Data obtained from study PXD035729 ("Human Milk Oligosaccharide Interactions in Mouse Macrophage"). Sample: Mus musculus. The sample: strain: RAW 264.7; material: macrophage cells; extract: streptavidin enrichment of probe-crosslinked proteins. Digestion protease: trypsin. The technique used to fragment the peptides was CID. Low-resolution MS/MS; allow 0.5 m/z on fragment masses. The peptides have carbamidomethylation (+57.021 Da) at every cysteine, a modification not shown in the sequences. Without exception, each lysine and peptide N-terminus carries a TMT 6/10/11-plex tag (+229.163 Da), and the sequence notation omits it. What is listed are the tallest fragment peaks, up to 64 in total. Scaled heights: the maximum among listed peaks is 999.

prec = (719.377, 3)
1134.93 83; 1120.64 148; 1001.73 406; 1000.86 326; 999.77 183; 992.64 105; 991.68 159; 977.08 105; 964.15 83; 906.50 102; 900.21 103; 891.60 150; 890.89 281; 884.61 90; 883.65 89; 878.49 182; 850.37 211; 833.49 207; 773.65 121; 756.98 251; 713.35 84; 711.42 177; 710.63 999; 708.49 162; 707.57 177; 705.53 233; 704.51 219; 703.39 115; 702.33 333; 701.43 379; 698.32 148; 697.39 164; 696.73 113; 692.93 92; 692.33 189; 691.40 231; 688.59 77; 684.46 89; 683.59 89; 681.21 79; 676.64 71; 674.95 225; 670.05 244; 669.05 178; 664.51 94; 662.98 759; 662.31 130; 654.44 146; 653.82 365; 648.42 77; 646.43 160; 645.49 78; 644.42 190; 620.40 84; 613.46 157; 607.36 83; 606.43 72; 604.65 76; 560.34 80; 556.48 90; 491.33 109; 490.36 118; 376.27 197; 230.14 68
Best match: DLADELALVDVMEDK with a sodium ion in place of a proton (+21.982 Da); the site is not settled
Conf.: 40%
Competing matches: -
Precursor neutral mass: 2155.109 Da
Annotation:
1134.93 83 unknown; 1120.64 148 unknown; 1001.73 406 unknown; 1000.86 326 unknown; 999.77 183 unknown; 992.64 105 unknown; 991.68 159 unknown; 977.08 105 unknown; 964.15 83 unknown; 906.50 102 y14 2+; 900.21 103 unknown; 891.60 150 unknown; 890.89 281 b14 2+; 884.61 90 unknown; 883.65 89 unknown; 878.49 182 unknown; 850.37 211 y5; 833.49 207 b13 2+ or y5-NH3; 773.65 121 unknown; 756.98 251 y11 2+; 713.35 84 unknown; 711.42 177 unknown; 710.63 999 unknown; 708.49 162 unknown; 707.57 177 unknown; 705.53 233 unknown; 704.51 219 unknown; 703.39 115 unknown; 702.33 333 unknown; 701.43 379 unknown; 698.32 148 unknown; 697.39 164 unknown; 696.73 113 unknown; 692.93 92 unknown; 692.33 189 unknown; 691.40 231 unknown; 688.59 77 unknown; 684.46 89 unknown; 683.59 89 unknown; 681.21 79 unknown; 676.64 71 unknown; 674.95 225 unknown; 670.05 244 unknown; 669.05 178 unknown; 664.51 94 unknown; 662.98 759 unknown; 662.31 130 unknown; 654.44 146 unknown; 653.82 365 b10 2+; 648.42 77 unknown; 646.43 160 unknown; 645.49 78 b4 isotope; 644.42 190 b4; 620.40 84 y3; 613.46 157 unknown; 607.36 83 unknown; 606.43 72 unknown; 604.65 76 unknown; 560.34 80 unknown; 556.48 90 unknown; 491.33 109 unknown; 490.36 118 unknown; 376.27 197 y1; 230.14 68 unknown